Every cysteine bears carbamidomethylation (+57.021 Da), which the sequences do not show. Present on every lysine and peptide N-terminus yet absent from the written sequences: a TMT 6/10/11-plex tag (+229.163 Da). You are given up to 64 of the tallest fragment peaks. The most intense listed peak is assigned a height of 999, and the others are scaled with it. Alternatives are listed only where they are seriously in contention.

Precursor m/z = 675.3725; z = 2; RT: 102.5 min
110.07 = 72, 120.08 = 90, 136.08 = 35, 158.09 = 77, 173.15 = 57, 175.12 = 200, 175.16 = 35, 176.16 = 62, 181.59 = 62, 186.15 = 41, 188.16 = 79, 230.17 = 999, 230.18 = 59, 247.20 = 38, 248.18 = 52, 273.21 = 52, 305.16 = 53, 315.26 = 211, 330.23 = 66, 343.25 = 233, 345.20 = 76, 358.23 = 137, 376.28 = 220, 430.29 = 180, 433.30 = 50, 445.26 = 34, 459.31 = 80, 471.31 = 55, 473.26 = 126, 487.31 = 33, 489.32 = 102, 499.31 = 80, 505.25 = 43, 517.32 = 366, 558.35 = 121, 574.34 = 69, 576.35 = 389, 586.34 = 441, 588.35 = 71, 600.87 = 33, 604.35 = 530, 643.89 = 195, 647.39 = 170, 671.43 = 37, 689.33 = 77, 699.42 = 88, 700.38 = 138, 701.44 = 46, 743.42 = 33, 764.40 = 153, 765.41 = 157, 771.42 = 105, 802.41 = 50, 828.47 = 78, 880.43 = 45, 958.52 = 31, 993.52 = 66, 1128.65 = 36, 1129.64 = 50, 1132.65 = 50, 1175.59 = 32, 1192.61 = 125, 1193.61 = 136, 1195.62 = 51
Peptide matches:
1. QLDNAVSAFR, probability 99%
Calculated mass: 1348.7302 Da | Error: +0.2 ppm | Explained intensity: 34% | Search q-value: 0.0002 | Order not shown by the fragments: V6-F9
Interpreted peaks:
| m/z | ion |
|---|---|
| 120.08 | Imm-F |
| 158.09 | y1-NH3+ |
| 175.12 | y1+ |
| 230.17 | cleaved tag |
| 305.16 | y2-NH3+ |
| 330.23 | a1+ |
| 358.23 | b1+ |
| 471.31 | b2+ |
| 558.35 | a3+ |
| 586.34 | b3+ |
| 700.38 | b4+ |
| 743.42 | a5+ |
| 764.40 | y7+ |
| 771.42 | b5+ |

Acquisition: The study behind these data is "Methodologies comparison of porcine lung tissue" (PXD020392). The sample material stems from Sus scrofa domesticus. Recorded for this sample: material: lung tissue; tmt mix: control and hydrogen sulfide inhalation lung samples; fraction: fraction 4. For digestion, trypsin was used. Mass spectrometer Orbitrap Fusion Lumos, fragmentation HCD.